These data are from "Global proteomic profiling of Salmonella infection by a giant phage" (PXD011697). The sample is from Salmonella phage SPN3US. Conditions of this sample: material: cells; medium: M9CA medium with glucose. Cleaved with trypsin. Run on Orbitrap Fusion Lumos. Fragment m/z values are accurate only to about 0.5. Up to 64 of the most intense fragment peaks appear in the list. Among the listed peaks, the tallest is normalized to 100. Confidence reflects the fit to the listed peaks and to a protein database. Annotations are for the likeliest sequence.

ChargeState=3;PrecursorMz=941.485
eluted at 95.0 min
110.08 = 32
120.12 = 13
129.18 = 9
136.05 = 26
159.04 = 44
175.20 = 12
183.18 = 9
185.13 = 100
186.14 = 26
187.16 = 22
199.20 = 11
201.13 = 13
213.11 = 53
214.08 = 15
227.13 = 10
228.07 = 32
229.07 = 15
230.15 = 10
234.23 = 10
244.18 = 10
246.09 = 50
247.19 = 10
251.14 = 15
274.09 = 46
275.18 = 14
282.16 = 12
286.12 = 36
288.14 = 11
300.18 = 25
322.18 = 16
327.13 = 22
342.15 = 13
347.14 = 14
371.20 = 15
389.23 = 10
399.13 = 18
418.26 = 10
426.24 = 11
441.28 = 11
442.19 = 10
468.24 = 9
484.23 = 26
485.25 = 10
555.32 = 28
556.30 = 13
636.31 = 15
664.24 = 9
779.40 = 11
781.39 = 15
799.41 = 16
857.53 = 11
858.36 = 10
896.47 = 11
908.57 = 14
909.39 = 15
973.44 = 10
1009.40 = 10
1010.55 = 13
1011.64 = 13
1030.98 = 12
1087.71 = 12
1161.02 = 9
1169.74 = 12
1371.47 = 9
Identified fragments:
110.08	immonium H
136.05	immonium Y
159.04	immonium W
185.13	a2
213.11	b2
234.23	y2
282.16	b3-H2O
300.18	b3
347.14	y3
468.24	b4-H2O
484.23	y4
485.25	y4 iso1
555.32	y5
556.30	y5 iso1
781.39	y7
896.47	y8
908.57	y16++
973.44	y17++
1087.71	y19++
Top hit: LVSWYDNETGYSNK(cam)VLDLIAHISK (prob. 65%)